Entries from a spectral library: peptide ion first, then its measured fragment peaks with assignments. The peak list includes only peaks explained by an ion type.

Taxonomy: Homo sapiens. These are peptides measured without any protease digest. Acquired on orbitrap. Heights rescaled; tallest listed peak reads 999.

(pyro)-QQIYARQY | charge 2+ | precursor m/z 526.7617
136.076	915	Y immonium
182.081	230	y1
212.103	127	a2
228.146	50	internal AR
240.098	420	b2
292.129	87	y2-H2O
293.113	83	y2-NH3
310.140	44	y2
325.187	156	a3
353.182	103	b3
391.208	95	internal YAR
449.214	129	y3-NH3
466.241	243	y3
519.267	39	y4-H2O
520.252	126	y4-NH3
537.278	799	y4
683.313	128	y5-NH3
700.341	999	y5
743.383	77	b6
813.425	245	y6
Posterior probability: 99%

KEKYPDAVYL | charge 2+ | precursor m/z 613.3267
132.102	187	y1
136.076	999	Y immonium
240.134	100	b2-H2O
258.145	66	b2
284.124	113	internal PDA
295.165	203	y2
381.195	44	b6++
383.192	68	internal PDAV
386.240	39	b3
531.292	50	b4-H2O
546.256	40	internal PDAVY
549.303	96	b4
646.359	36	b5
832.418	150	b7
903.492	174	a8
913.479	53	b8-H2O
931.491	162	b8
Posterior probability: 99%

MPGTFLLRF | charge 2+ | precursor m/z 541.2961
112.087	12	R-NH3 immonium
120.081	132	F immonium
127.087	46	internal PG-CO
155.081	157	internal PG
159.076	12	internal GT
166.086	45	y1
201.106	35	a2
221.129	16	internal TF-CO
227.176	14	internal LL
229.100	14	b2
233.165	18	internal FL-CO
238.119	55	internal PGT-H2O
249.124	24	internal TF
256.129	75	internal PGT
261.160	21	internal FL
286.122	31	b3
288.135	55	internal GTF-H2O
305.161	41	y2-NH3
306.145	35	internal GTF
322.187	41	y2
362.207	13	internal TFL
403.197	38	internal PGTF
419.229	28	internal GTFL
435.272	83	y3
516.281	42	internal PGTFL
548.355	236	y4
695.424	292	y5
778.462	20	y6-H2O
796.471	279	y6
835.482	236	y7-H2O
853.493	999	y7
932.533	103	y8-H2O
950.545	579	y8
Posterior probability: 99%

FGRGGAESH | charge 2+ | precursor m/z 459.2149
110.071	999	H immonium
120.081	255	F immonium
156.077	961	y1
225.098	187	y2-H2O
243.109	192	y2
361.198	44	b3
450.209	53	precursor-H2O++
518.283	127	a6
546.277	150	b6
557.231	40	y6
647.326	553	a7
675.320	513	b7
734.357	673	a8
744.340	183	b8-H2O
762.354	211	b8
917.418	165	precursor
Posterior probability: 95%